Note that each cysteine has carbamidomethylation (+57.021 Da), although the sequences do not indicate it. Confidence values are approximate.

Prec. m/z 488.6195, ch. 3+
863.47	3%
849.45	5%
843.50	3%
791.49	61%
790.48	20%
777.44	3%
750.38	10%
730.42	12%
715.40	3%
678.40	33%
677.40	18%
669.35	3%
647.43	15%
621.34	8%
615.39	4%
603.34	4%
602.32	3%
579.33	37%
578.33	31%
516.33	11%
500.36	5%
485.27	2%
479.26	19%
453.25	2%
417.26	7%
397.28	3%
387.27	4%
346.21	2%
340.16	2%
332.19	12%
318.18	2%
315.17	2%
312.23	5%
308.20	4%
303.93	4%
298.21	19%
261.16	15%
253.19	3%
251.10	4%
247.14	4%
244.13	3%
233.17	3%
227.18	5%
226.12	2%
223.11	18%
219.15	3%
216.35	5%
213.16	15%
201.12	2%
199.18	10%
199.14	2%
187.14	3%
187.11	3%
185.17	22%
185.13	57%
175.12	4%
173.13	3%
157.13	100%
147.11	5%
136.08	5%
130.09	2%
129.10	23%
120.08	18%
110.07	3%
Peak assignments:
* 147.11 = y(1)
* 417.26 = y(3)
* 516.33 = y(4)
* 615.39 = y(5)
* 308.20 = y(5)++
* 730.42 = y(6)
* 843.50 = y(7)
* 621.34 = b(5)
* 849.45 = b(7)
* 129.10 = y(1)-H2O
* 130.09 = y(1)-NH3
* 120.08 = F immonium
Peptide: KMFTLLDVVNRK
Confidence: good, 90%
Modified residues: none
Formula: C66H114N18O17S
Calculated mass: 1462.8330 Da
Mass error: +2.5 ppm
Intensity explained: 14%
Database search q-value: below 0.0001
From protein: Chondroitin sulfate proteoglycan 4 (Cspg4, Q8VHY0)
Location: 493-504
Taxon: Mus musculus
Stretches of unproven order: K1-L5, N10-R11
Probably mixed in: AILVVFANK [z=2] - b(2) 185.13, y(2) 261.16, b(3) 298.21, y(3) 332.19, b(4) 397.28, y(4) 479.26, y(5) 578.33, y(6) 677.40, y(7) 790.48

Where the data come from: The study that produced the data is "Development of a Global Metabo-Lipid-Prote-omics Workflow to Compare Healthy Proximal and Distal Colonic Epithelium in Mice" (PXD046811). Sample: Mus musculus. MTBE/MeOH/NH4Cl extraction; protein pellet lysed in urea, reduced, alkylated, trypsin digested, C18 desalted; nanoLC Q Exactive HF-X, DDA, positive mode. Digestion of the proteins employed trypsin. Instrument: Q Exactive HF-X; fragmentation: HCD.